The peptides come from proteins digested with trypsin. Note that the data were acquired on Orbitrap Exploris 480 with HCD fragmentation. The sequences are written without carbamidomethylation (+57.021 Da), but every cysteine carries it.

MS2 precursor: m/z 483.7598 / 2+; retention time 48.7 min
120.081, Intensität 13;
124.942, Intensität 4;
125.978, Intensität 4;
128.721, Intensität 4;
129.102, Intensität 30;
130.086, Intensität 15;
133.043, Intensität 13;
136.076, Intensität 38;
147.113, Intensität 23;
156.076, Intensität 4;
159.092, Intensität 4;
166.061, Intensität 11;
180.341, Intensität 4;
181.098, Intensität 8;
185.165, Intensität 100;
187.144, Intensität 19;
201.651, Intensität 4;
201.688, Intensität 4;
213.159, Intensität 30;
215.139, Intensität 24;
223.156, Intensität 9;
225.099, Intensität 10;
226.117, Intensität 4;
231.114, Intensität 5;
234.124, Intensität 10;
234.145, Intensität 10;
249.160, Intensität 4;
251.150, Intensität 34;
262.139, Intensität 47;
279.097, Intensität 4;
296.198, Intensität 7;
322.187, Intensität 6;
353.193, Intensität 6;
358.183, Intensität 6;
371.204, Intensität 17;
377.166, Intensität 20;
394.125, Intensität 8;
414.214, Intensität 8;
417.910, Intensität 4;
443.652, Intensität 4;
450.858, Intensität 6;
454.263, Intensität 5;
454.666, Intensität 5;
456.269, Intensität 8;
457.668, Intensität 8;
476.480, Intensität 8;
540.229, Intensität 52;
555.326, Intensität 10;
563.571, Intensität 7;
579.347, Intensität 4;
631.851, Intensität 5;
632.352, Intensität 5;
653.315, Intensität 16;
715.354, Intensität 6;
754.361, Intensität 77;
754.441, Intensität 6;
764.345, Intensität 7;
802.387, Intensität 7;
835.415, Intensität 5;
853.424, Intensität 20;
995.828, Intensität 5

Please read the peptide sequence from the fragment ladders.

A neutral mass of 965.505 Da follows from the precursor at m/z 483.7598 with charge 2+.

y series from the C-terminal end, starting value H2O + H+ (19.018):
y1 147.113: +128.095 = K
y2 262.139: +115.026 = D
y3 377.166: +115.027 = D
y4 540.229: +163.063 = Y
y5 653.315: +113.086 = L/I
y6 754.361: +101.046 = T
y7 853.424: +99.063 = V
Going from the last y ion to the whole peptide (MH+): 113.09 = L/I

Result: IVTLYDDK, 965.507 Da (calculated). Caveat: nothing in these steps tells L from I.

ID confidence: 99%
Ions assigned:
147.113	y1
262.139	y2
377.166	y3
540.229	y4
653.315	y5
754.361	y6
853.424	y7
213.159	b2
129.102	y1-H2O
130.086	y1-NH3
835.415	y7-H2O
296.198	b3-H2O
185.165	a2
187.144	int TL-CO
215.139	int TL
279.097	int YD
394.125	int YDD
136.076	imm(Y)